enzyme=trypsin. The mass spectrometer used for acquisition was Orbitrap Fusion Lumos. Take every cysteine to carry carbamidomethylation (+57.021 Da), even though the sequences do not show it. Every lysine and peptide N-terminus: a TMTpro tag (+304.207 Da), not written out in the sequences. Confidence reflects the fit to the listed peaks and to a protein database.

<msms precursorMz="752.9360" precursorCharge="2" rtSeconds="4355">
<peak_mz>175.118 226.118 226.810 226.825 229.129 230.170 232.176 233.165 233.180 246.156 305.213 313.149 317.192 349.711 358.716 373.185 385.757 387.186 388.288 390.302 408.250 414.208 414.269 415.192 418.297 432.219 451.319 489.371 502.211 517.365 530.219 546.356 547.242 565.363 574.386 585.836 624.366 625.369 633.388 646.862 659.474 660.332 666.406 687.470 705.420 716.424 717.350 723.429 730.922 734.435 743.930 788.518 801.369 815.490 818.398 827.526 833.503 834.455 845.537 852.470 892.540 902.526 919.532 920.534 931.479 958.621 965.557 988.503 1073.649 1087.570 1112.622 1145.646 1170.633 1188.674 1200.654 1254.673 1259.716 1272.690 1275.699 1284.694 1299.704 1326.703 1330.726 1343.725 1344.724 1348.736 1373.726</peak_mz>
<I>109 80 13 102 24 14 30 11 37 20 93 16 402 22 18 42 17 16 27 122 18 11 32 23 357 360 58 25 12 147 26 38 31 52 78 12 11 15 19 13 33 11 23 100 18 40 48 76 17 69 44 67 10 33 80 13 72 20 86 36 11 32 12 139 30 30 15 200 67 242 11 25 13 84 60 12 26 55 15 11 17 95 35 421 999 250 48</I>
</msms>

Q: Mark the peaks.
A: 175.118: y1 | 229.129: y2-17 | 246.156: y2 | 305.213: tag ion | 317.192: y3 | 387.186: internal TGID | 390.302: a1 | 414.208: y4-18 | 415.192: y4-17 | 418.297: b1 | 432.219: y4 | 489.371: a2 | 517.365: b2 | 530.219: y5-17 | 547.242: y5 | 574.386: b3 | 659.474: a4 | 660.332: y6 | 687.470: b4 | 717.350: y7 | 743.930: precursor-18^2 | 788.518: b5 | 801.369: y8-17 | 818.398: y8 | 827.526: b6-18 | 845.537: b6 | 931.479: y9 | 958.621: b7 | 988.503: y10 | 1073.649: b8 | 1087.570: y11 | 1188.674: b9 | 1259.716: b10

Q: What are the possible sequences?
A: {"LVGLTGIDDAAR": "very high"}
Looks chimeric with: LQSTVSPQFLEGTNK (3+, m/z 753.09): 451.319: y1 | 546.356: b2 | 565.363: y2 | 633.388: b3 | 666.406: y3 | 723.429: y4 | 734.435: b4 | 833.503: b5 | 852.470: y5 | 920.534: b6 | 965.557: y6 | 1112.622: y7 | 1145.646: b8